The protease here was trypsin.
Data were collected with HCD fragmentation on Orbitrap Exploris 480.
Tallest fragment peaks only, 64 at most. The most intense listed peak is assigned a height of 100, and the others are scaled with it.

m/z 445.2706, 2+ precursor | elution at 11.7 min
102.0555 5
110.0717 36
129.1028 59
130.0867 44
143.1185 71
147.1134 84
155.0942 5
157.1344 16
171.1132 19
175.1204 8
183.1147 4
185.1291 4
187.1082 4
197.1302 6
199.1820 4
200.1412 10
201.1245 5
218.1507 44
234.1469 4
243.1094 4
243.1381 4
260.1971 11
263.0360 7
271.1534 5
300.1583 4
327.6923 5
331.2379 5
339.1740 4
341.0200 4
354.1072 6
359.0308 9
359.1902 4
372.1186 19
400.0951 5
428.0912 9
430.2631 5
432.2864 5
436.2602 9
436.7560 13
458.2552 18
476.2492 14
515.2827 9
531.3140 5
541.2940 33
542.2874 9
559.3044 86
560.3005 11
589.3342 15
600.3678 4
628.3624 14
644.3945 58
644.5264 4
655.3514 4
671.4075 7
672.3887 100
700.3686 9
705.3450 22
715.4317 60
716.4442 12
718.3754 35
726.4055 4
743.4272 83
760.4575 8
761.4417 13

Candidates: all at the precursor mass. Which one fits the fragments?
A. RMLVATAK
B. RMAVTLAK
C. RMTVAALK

The answer is RMAVTLAK, option B.

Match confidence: 95%
Identified fragments: b6 672.39 | b5 559.30 | y1 147.11 | b7 743.43 | a7 715.43 | y1-18 129.10 | a6 644.39 | y1-17 130.09 | y2 218.15 | b5-18 541.29 | b4 458.26 | int LA-28 157.13 | precursor-17^2 436.76 | y2-18 200.14 | precursor-18^2 436.26 | a4 430.26 | y3 331.24 | y2-17 201.12 | y4 432.29 | b5-18^2 271.15 | b6-18^2 327.69 | int LA 185.13 | b3 359.19 | b7-17 726.41
Likely co-fragmented peptide: GIELNQSK, 2+, precursor 444.74. Ions: b2 171.11 | y2 234.15 | b3 300.16 | y4 476.25 | y5 589.33 | y6 718.38